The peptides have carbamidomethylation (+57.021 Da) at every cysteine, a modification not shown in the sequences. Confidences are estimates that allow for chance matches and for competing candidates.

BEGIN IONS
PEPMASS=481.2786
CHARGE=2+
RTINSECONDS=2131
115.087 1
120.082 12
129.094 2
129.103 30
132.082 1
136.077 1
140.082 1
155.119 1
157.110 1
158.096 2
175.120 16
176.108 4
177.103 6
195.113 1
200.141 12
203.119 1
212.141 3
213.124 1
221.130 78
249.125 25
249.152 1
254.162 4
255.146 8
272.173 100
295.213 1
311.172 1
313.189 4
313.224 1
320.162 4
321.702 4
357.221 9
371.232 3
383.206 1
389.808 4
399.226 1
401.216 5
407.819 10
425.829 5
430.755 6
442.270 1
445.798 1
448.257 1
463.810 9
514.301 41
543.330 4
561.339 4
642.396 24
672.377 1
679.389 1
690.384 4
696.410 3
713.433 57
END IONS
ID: TFAKLEPR
Assignment confidence: 99%
Modifications: none | Formula: C44H72N12O12 | Precursor error: +3.5 ppm
Peak annotations: {"120.082": "Imm-F", "157.110": "y1-H2O", "175.120": "y1", "200.141": "AK internal", "221.130": "a2", "249.125": "b2", "254.162": "y2-H2O", "255.146": "y2-NH3", "272.173": "y2", "313.189": "y5-NH3(2+)", "313.224": "AKL internal", "320.162": "b3", "321.702": "y5(2+)", "357.221": "y6(2+)", "371.232": "KLE internal", "383.206": "y3-H2O", "401.216": "y3", "430.755": "y7(2+)", "442.270": "AKLE internal", "448.257": "b4", "514.301": "y4", "543.330": "b5-H2O", "561.339": "b5", "642.396": "y5", "672.377": "b6-H2O", "690.384": "b6", "696.410": "y6-NH3", "713.433": "y6"}

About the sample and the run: Sample: Homo sapiens. Peptides were fragmented with HCD.